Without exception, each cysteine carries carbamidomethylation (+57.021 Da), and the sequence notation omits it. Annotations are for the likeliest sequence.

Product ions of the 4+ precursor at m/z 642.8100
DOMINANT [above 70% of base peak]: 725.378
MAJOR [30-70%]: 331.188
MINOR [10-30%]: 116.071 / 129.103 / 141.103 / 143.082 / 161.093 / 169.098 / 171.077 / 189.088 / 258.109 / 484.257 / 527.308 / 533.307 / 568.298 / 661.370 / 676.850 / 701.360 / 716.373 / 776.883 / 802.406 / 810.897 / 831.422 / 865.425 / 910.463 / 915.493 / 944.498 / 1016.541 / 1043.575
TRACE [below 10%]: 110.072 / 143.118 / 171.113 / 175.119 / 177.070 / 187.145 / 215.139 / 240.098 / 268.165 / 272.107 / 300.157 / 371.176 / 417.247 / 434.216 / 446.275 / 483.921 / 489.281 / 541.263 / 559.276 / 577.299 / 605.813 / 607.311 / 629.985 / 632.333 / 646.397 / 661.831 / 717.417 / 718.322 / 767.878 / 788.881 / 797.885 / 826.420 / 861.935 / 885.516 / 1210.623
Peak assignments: 725.378 (y14++), 701.360 (y6+), 802.406 (y7+), 1016.541 (y9+), 716.373 (y14-H2O++), 915.493 (y8+), 484.257 (y14+++ isotope), 116.071 (a1+), 676.850 (y13++), 568.298 (y10-H2O++), 129.103 (y1-H2O+), 483.921 (y14+++), 489.281 (y4+), 434.216 (int PAAGH), 1210.623 (y11+), 371.176 (int LCP), 268.165 (int PAV), 605.813 (y11++), 110.072 (imm(H)), 632.333 (y12-H2O++), 577.299 (y10++)
Peptide: [Acetyl]-TSSTLCPAVCPAAGHTLTPDREGK
Conf.: 90%
Modifications: acetylation on the N-terminus; Formula: C106H174N32O38S2; Calculated monoisotopic mass: 2567.2108 Da; Matched intensity: 42%; From protein: Guanine nucleotide exchange factor for Rab-3A (RAB3IL1, Q8TBN0); Residues: 195-218; Order taken from the database: T1-C10, P19-D20, R21-K24

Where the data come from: Derived from Homo sapiens. Fragmentation was carried out by HCD.